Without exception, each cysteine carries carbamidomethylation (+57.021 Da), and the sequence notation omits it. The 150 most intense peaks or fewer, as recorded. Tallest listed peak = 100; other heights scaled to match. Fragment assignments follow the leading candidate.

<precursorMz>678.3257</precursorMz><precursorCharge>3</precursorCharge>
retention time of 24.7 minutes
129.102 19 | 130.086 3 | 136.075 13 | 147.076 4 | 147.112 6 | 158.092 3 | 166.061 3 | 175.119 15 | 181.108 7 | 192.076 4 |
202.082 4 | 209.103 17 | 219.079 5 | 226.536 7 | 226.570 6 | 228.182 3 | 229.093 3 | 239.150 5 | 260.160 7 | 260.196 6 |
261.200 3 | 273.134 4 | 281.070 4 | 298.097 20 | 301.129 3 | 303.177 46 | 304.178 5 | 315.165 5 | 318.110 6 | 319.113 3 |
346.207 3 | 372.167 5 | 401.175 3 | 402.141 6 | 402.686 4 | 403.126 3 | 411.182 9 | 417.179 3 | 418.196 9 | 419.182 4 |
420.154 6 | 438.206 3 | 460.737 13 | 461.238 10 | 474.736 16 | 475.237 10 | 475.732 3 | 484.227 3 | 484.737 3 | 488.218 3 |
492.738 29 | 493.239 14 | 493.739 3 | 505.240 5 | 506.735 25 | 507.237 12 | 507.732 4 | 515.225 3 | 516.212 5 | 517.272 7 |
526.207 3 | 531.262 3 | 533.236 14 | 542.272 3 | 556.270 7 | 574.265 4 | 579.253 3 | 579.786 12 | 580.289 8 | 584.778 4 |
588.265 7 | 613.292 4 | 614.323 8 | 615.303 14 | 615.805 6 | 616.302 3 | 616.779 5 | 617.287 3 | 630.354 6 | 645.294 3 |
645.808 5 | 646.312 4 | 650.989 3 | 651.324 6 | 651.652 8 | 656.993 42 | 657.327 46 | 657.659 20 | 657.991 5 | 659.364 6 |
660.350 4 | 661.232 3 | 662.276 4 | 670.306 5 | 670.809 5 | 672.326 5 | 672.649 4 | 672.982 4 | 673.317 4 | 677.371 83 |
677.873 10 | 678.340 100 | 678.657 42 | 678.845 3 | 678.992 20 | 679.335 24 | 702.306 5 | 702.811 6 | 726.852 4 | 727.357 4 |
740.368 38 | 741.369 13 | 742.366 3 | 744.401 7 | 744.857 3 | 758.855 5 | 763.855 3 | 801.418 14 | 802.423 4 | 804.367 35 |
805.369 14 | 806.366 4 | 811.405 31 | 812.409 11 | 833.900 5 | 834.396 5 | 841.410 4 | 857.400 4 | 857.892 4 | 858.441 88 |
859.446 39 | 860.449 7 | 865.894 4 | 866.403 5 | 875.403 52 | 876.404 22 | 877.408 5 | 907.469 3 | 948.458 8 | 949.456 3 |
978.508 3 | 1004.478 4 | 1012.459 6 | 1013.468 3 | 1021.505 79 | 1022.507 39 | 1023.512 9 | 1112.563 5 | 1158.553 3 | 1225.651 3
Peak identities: [(136.075, "imm. Y"), (158.092, "y1-17"), (175.119, "y1"), (181.108, "internal AH-28"), (209.103, "internal AH"), (228.182, "a2"), (229.093, "internal GGN"), (239.150, "b2-17"), (273.134, "internal HY-28"), (301.129, "internal HY"), (303.177, "y3"), (304.178, "y3 iso1"), (372.167, "internal AHY"), (401.175, "y4-17"), (402.686, "b7^2+"), (438.206, "b8^2+"), (506.735, "b9^2+"), (507.237, "b9^2+ iso1"), (517.272, "y5"), (579.253, "b10-18^2+"), (579.786, "y11^2+"), (580.289, "y11^2+ iso1"), (588.265, "b10^2+"), (615.303, "y12^2+"), (615.805, "y12^2+ iso1"), (616.302, "y12^2+ iso2"), (616.779, "b11^2+"), (630.354, "y6"), (645.294, "b12^2+"), (656.993, "prec-64^3+"), (657.327, "prec-64^3+ iso1"), (657.659, "prec-64^3+ iso2"), (657.991, "prec-64^3+ iso3"), (672.326, "prec-18^3+"), (672.649, "prec-17^3+"), (672.982, "prec-17^3+ iso1"), (673.317, "prec-17^3+ iso2"), (702.306, "b13^2+"), (702.811, "b13^2+ iso1"), (740.368, "b7-64"), (741.369, "b7-64 iso1"), (742.366, "b7-64 iso2"), (744.401, "y7"), (758.855, "b14^2+"), (763.855, "y15-17^2+"), (801.418, "y8"), (802.423, "y8 iso1"), (804.367, "b7"), (805.369, "b7 iso1"), (806.366, "b7 iso2"), (811.405, "b8-64"), (812.409, "b8-64 iso1"), (841.410, "y9-17"), (857.400, "b8-18"), (858.441, "y9"), (859.446, "y9 iso1"), (860.449, "y9 iso2"), (865.894, "b16^2+"), (866.403, "b16^2+ iso1"), (875.403, "b8"), (876.404, "b8 iso1"), (877.408, "b8 iso2"), (948.458, "b9-64"), (949.456, "b9-64 iso1"), (1004.478, "y10-17"), (1012.459, "b9"), (1013.468, "b9 iso1"), (1021.505, "y10"), (1022.507, "y10 iso1"), (1023.512, "y10 iso2"), (1158.553, "y11")]
Proposed peptide: VRM(ox)SQADAHYGGNLVDGAR (99%)
Error: +0.4 ppm
Bond coverage: 10 of 18
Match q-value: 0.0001
Protein: Acyl-CoA hydrolase (Ferpe_0538, H9UAY3)
Residues: 16-34
Protein's organism: Fervidobacterium pennivorans

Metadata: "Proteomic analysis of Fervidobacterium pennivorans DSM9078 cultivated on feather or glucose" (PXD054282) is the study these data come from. Organism: Fervidobacterium pennivorans DSM 9078. The study asks which enzymes the thermophilic anaerobe Fervidobacterium pennivorans DSM 9078 uses to degrade chicken feather keratin. Cells were grown with feather or glucose as the sole carbon source, and both the cellular proteome and the exoproteome were analysed by label-free shotgun proteomics. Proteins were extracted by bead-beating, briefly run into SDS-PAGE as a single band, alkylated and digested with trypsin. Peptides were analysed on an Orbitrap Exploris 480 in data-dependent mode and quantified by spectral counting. The sample: strain: DSM 9078; genome: CP003260. Digestion: trypsin. Source instrument: Orbitrap Exploris 480.